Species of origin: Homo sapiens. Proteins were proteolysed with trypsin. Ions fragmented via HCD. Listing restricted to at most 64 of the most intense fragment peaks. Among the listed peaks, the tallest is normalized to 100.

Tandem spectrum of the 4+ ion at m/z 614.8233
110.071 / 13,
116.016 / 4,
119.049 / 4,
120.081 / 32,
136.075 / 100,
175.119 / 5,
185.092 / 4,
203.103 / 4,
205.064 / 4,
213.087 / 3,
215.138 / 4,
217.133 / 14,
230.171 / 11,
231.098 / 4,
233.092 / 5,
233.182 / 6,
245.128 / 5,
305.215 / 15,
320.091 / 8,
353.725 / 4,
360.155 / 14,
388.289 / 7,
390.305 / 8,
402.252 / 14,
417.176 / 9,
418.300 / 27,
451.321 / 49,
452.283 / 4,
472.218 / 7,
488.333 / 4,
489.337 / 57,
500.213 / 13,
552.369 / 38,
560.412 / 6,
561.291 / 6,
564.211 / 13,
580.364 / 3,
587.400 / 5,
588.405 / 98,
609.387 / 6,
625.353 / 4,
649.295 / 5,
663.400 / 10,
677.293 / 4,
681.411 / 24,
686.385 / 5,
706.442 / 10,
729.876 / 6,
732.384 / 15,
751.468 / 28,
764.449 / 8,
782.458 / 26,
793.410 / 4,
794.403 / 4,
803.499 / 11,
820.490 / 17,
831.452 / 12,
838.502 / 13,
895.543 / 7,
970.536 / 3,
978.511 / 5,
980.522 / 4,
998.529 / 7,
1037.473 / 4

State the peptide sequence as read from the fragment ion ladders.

For the precursor at m/z 614.8233 in charge state 4+, the neutral mass is 2455.264 Da.

The y series goes from the C-terminus, and its starting value is water plus a proton (19.018):
y1 451.321: +432.303 = K(+304.21)
y2 552.369: +101.048 = T
y3 681.411: +129.042 = E
y4 782.458: +101.047 = T
y5 895.543: +113.085 = L/I
Final y -> MH+: 1560.73 = a stretch that the mass alone does not identify

Series: b; read from: N-terminus; start: a proton (1.007):
b1 418.300: +417.293 = L/I with the terminal +304.21
b2 489.337: +71.037 = A
b3 588.405: +99.068 = V
b4 751.468: +163.063 = Y
b5 838.502: +87.034 = S
b6 998.529: +160.027 = C(+57.02)

From b 998.529, y 895.543 and the neutral mass: 563.21 = a stretch that the mass alone does not identify

That gives [TMTpro]-LAVYSC[Carbamidomethyl](563.21 Da)LTETK[TMTpro]; these steps do not settle the rest. Leu and Ile weigh the same, so both are written L.

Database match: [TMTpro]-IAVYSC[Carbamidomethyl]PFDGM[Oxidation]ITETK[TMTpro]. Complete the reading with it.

563.21: PFDGM[Oxidation], 563.205 by calculation
Calculated mass 2455.262 Da; observed 2455.264 Da.

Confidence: secure, 99%
Annotated peaks:
120.081 → immonium F
136.075 → immonium Y
203.103 → internal TE-CO
205.064 → internal GM[Oxidation]
213.087 → internal TE-H2O
215.138 → internal IT
217.133 → internal PF-CO
231.098 → internal TE
245.128 → internal PF
305.215 → cleaved tag
320.091 → internal DGM[Oxidation]
360.155 → internal PFD
390.305 → a1
417.176 → internal PFDG
418.300 → b1
451.321 → y1
489.337 → b2
552.369 → y2
560.412 → a3
564.211 → internal PFDGM[Oxidation]
588.405 → b3
663.400 → y3-H2O
677.293 → internal PFDGM[Oxidation]I
681.411 → y3
729.876 → y10++
751.468 → b4
764.449 → y4-H2O
782.458 → y4
820.490 → b5-H2O
838.502 → b5
895.543 → y5
970.536 → a6
980.522 → b6-H2O
998.529 → b6